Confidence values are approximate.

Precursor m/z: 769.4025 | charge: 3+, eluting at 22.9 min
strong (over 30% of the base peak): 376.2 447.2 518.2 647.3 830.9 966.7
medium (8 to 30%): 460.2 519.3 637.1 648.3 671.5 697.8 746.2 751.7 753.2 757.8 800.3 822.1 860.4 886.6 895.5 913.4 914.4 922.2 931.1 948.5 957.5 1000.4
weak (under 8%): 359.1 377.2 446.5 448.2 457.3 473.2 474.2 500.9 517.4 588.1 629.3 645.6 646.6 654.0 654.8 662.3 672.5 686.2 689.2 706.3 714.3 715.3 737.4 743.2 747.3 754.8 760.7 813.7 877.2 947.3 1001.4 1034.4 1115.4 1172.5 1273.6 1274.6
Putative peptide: [TMT6plex]-ETPENLSNGTSSNVEAAK[TMT6plex], probability 99%
PTMs: a TMT 6/10/11-plex tag on the N-terminus and a TMT 6/10/11-plex tag on K18
Theoretical neutral mass: 2305.1803 Da
Precursor mass error: +2.3 ppm
Matched intensity: 62%
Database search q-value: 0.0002
Protein: PH and SEC7 domain-containing protein 3 (PSD3, Q9NYI0)
Position in protein: 569-586
Species: Homo sapiens
Neutral mass: 2305.186 Da
Stretches of unproven order: P3-E4, N8-T10, N13-V14
Assigned peaks: b1 (359.1), y1 (376.2), y1 iso1 (377.2), y2 (447.2), y2 iso1 (448.2), b2 (460.2), y3 (518.2), y3 iso1 (519.3), y4-H2O (629.3), b10^2 (637.1), y4 (647.3), y4 iso1 (648.3), y11^2 (654.0), b11-H2O^2 (671.5), b4 (686.2), y12^2 (697.8), b5 (800.3), b14^2 (830.9), y6 (860.4), b6 (913.4), b6 iso1 (914.4), y7 (947.3), b7 (1000.4), b7 iso1 (1001.4), y8 (1034.4)

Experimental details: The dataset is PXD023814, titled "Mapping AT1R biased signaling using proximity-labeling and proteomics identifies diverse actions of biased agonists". The analysed material came from Homo sapiens. The sample: material: cells (streptavidin-enriched proximity-labeled proteins); genotype: doxycycline-inducible AT1R-APEX overexpression; extract: biotin-streptavidin enrichment; method: TMT multiplexed labeling, Orbitrap. Cleavage enzyme: trypsin. Fragmentation was carried out by CID. Fragment tolerance: 0.5 m/z.